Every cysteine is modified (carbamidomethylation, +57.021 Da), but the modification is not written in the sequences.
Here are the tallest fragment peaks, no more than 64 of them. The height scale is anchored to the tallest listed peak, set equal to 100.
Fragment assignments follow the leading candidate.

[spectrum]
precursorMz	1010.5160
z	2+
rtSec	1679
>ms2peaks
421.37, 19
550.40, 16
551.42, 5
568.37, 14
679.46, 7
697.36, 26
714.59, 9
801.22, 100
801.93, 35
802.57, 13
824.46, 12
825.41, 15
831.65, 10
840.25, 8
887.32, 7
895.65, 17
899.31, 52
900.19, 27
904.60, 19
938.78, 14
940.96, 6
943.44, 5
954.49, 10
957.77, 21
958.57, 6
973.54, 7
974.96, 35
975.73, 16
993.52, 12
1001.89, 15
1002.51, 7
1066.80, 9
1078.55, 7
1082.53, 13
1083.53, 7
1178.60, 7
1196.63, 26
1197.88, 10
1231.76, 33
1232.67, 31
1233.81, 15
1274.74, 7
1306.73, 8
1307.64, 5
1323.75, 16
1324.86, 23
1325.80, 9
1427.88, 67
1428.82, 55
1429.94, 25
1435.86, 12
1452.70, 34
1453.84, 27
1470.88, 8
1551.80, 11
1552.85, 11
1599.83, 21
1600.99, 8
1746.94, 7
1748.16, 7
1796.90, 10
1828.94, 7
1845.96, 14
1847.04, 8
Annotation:
421.37: y3
697.36: y5
825.41: y6
954.49: y7
1082.53: y8
1196.63: y9
1324.86: y10
1452.70: y11
1551.80: y12
904.60: y14++
568.37: b5
824.46: b7
1323.75: b11
1470.88: b12
1599.83: b13
1746.94: b14
1845.96: b15
831.65: y13-H2O++
895.65: y14-H2O++
1828.94: b15-NH3
550.40: y4 or b5-H2O
1306.73: b11-NH3 or y10-H2O
1001.89: p-H2O++
1083.53: y8 isotope
1325.80: y10 isotope
1453.84: y11 isotope
1552.85: y12 isotope
1600.99: b13 isotope
1847.04: b15 isotope
Top candidate: LVQQVQQNQEQFEFVR - 0.99
Elemental formula: C89H138N26O28
Calculated mass: 2019.0174 Da
Precursor error: +0.0 ppm
Explained intensity: 38%
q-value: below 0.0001
Observed mass: 2019.017 Da

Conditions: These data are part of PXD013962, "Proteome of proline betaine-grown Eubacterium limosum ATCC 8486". Sampled organism(s): Eubacterium limosum. Experimental condition: strain: ATCC 8486; material: cells; medium: defined medium with 50 mM proline betaine; treatment: growth substrate proline betaine. The proteins were cleaved with trypsin. Data were collected on Orbitrap Fusion. Fragment masses are of low resolution, good to about 0.5 m/z.